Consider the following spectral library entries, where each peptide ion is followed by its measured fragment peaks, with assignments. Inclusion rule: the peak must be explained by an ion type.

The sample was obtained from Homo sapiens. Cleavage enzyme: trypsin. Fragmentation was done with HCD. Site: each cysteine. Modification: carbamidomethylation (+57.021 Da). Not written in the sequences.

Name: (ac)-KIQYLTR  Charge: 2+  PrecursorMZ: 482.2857
> 256.203 10000 (a2)
> 680.374 4697 (y5)
> 136.076 2983 (Y immonium)
> 552.316 1725 (y4)
> 175.120 1649 (y1)
> 663.351 1366 (y5-17)
> 284.197 1187 (b2)
> 143.118 965 (a1)
> 662.363 959 (y5-18)
> 276.168 929 (y2)
> 793.461 847 (y6)
> 389.253 828 (y3)
> 259.142 377 (y2-17)
> 412.257 371 (b3)
> 405.214 328 (int IQY)
> 158.093 317 (y1-17)
> 372.224 160 (y3-17)
> 267.172 134 (b2-17)
> 215.140 123 (int LT)
> 518.297 111 (int IQYL)
ID confidence: 0.98

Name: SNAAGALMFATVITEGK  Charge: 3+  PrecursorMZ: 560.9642
> 120.082 10000 (F immonium)
> 547.314 7256 (y5)
> 202.084 6069 (b2)
> 434.228 5864 (y4)
> 747.431 5796 (y7)
> 818.471 4141 (y8)
> 646.383 3684 (y6)
> 273.122 3352 (b3)
> 204.136 3167 (y2)
> 965.538 2937 (y9)
> 568.279 2566 (b7-17)
> 333.179 1932 (y3)
> 947.528 1932 (y9-18)
> 585.306 1790 (b7)
> 315.169 1724 (y3-18)
> 455.193 1724 (b6-17)
> 699.319 1598 (b8-17)
> 173.130 1560 (int TV-28)
> 242.152 1532 (int GAL)
> 716.345 1486 (b8)
> 800.460 1372 (y8-18)
> 472.217 1256 (b6)
> 200.105 1199 (int AAG)
> 201.125 1070 (int TV)
> 185.058 964 (b2-17)
> 540.285 895 (y10-17^2)
> 191.119 879 (int FA-28)
> 1078.569 851 (y10-18)
> 271.143 826 (int AAGA)
> 567.292 814 (b7-18)
> 186.125 780 (y2-18)
> 327.132 753 (b4-17)
> 454.206 733 (b6-18)
> 1096.590 723 (y10)
> 219.115 720 (int FA)
> 129.104 677 (y1-18)
> 344.158 648 (b4)
> 444.225 592 (a6)
> 474.268 589 (y9-18^2)
> 400.732 576 (y8-18^2)
> 313.190 558 (int AGAL)
> 256.095 549 (b3-17)
> 529.303 522 (y5-18)
> 698.337 522 (b8-18)
> 174.089 514 (a2)
> 147.114 513 (y1)
> 217.139 496 (int LM-28)
> 245.134 476 (int LM)
ID confidence: 0.99